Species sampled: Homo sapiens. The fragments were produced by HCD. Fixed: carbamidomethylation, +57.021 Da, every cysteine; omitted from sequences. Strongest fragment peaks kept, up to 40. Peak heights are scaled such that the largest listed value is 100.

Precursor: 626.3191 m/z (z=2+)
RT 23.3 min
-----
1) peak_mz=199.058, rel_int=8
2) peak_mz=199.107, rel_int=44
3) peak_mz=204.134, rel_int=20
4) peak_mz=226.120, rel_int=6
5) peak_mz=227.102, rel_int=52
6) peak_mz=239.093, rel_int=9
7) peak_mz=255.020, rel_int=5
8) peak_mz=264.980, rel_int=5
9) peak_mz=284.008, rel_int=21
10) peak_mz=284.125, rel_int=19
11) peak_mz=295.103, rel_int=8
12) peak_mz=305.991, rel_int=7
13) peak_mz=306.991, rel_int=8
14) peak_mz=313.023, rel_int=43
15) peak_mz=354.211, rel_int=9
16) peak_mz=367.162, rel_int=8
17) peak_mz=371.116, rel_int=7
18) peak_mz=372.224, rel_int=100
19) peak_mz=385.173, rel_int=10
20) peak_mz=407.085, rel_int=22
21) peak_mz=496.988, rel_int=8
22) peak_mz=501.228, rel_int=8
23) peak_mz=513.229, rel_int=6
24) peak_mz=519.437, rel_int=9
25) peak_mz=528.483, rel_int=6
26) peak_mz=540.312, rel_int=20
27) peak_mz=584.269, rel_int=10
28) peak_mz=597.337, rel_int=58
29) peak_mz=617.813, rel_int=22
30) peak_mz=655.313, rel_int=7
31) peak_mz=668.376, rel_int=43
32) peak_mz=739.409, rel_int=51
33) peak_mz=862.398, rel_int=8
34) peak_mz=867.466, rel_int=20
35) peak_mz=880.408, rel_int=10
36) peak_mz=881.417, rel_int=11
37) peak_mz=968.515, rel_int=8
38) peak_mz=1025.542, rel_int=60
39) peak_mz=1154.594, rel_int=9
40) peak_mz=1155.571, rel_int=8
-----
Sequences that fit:
1. PEGTQAAGPAPAGK, probability 0.99
PTMs: none
Elemental formula: C53H86N16O19
Theoretical neutral mass: 1250.6255 Da
Error: -1.5 ppm
Matched intensity: 77%
Bonds covered: 10 of 13
Source protein: Proline and serine-rich protein 2 (PROSER2, Q86WR7)
Residues: 124-137
Species: Homo sapiens
Measured neutral mass: 1250.624 Da
Assignments:
a2 199.107
y2 204.134
AGP internal 226.120
b2 227.102
b3 284.125
y4-H2O 354.211
b4-H2O 367.162
y4 372.224
b4 385.173
b5 513.229
y6 540.312
b6 584.269
y7 597.337
precursor-NH3^2+ 617.813
b7 655.313
y8 668.376
y9 739.409
b10-H2O 862.398
y10 867.466
b10 880.408
b10 iso1 881.417
y11 968.515
y12 1025.542
y13 1154.594